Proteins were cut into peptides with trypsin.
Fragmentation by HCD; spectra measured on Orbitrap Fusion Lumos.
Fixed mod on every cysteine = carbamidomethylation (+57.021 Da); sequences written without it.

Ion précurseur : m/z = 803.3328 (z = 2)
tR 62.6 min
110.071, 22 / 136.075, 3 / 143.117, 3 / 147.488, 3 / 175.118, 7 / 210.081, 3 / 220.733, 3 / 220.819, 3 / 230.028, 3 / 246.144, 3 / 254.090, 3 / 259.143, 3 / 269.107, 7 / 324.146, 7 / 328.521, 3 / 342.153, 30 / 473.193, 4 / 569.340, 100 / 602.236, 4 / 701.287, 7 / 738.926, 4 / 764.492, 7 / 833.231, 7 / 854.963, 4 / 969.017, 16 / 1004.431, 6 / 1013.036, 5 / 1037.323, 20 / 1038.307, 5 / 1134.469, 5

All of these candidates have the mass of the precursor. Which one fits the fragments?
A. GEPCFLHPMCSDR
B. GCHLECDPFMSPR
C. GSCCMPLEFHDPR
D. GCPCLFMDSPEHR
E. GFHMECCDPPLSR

Chosen: E (GFHMECCDPPLSR). Matched b and y fragment ions: 1 for A, 1 for B, 1 for C, 1 for D and 8 for E.

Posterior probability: 0.99
Annotated peaks:
- y5, 569.340
- b3, 342.153
- immonium H, 110.071
- b8, 1037.323
- y11^2+, 701.287
- int(HM), 269.107
- b3-18, 324.146
- y1, 175.118
- y8, 1004.431
- b5, 602.236
- b4, 473.193